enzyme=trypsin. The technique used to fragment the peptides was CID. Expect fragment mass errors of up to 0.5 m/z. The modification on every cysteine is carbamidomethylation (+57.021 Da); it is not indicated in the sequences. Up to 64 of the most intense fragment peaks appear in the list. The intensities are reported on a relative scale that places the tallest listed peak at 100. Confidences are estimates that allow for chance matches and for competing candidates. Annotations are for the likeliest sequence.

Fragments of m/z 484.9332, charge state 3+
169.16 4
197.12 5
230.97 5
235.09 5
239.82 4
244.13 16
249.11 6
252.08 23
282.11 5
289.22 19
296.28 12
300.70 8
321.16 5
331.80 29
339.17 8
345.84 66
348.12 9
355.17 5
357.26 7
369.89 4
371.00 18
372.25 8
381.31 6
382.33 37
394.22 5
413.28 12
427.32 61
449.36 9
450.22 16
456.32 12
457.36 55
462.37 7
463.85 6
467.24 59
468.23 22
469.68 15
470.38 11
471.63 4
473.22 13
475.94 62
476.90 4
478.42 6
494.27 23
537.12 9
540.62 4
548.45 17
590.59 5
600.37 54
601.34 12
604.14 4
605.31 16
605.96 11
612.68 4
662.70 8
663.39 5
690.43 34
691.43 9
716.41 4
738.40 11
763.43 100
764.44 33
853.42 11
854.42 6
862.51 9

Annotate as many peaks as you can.
600.37: y5, 300.70: y5++, 763.43: y6, 382.33: y6++, 862.51: y7, 537.12: y9++, 381.31: b3, 494.27: b4, 296.28: b5++, 690.43: b6, 345.84: b6++, 853.42: b7, 427.32: b7++, 605.31: b10++, 244.13: y2 or y4++, 601.34: y5 isotope, 691.43: b6 isotope, 764.44: y6 isotope, 854.42: b7 isotope

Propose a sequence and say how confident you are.
KHDIPVYINEPK
ID confidence: high, 99%